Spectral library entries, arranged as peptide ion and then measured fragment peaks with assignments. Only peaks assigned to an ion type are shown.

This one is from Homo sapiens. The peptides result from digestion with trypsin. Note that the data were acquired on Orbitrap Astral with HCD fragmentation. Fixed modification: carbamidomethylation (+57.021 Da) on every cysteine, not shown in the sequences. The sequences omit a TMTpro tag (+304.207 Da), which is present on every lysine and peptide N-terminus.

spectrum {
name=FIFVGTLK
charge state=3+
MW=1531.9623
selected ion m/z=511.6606
120.081:46 immonium F
451.319:69 y1
452.285:55 b1
505.655:24 precursor-H2O^3
537.372:24 a2
564.405:26 y2
565.378:46 b2
665.461:8 y3
704.467:24 y4-H2O
712.434:100 b3
722.470:9 y4
811.501:26 b4
}
Confidence: near certain